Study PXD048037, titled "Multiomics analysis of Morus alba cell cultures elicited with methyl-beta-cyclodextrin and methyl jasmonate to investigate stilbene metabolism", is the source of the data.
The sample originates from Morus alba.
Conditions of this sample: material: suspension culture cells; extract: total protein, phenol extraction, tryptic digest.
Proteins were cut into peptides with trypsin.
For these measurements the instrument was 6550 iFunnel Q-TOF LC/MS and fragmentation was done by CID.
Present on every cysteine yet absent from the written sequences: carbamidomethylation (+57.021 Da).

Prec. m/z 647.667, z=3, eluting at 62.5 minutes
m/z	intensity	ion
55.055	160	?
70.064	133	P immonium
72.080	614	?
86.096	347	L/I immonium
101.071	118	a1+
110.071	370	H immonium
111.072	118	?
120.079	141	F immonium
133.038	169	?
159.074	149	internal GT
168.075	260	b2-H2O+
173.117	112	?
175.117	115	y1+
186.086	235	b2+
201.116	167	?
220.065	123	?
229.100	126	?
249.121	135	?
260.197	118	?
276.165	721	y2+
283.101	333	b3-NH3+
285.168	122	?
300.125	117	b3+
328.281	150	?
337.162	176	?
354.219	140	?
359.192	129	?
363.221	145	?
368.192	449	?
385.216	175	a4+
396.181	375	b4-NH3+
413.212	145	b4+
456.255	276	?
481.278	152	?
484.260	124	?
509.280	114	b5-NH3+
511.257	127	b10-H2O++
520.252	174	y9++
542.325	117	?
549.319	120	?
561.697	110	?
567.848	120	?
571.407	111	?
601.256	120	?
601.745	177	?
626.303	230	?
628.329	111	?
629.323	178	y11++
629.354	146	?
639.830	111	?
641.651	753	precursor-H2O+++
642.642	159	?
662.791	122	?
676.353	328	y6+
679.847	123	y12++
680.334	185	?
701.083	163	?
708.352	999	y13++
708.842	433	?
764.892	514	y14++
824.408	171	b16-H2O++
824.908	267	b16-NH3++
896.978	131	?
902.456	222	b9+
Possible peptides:
* QGNLLGTAFHPELTADTR: very high, 99%
Modifications: none | Molecular formula: C84H133N25O28 | Theoretical neutral mass: 1939.9752 Da | Matched intensity: 55% | Precursor neutral mass: 1939.979 Da